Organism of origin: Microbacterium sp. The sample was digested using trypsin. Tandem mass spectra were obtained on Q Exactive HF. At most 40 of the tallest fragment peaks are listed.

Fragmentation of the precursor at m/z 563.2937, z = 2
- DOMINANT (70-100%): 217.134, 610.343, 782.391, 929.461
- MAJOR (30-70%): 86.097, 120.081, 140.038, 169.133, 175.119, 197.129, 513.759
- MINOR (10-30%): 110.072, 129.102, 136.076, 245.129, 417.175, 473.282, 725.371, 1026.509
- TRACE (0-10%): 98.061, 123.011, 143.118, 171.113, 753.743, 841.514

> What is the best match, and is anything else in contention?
{"VPFGDHNALR": "confident"}

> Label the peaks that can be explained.
175.12 -> y(1); 473.28 -> y(4); 610.34 -> y(5); 725.37 -> y(6); 782.39 -> y(7); 929.46 -> y(8); 1026.51 -> y(9); 513.76 -> y(9)++; 197.13 -> b(2); 169.13 -> a(2); 217.13 -> int. PF-CO; 245.13 -> int. PF; 417.18 -> int. PFGD; 86.10 -> imm. L/I; 110.07 -> imm. H; 120.08 -> imm. F

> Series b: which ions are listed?
b2.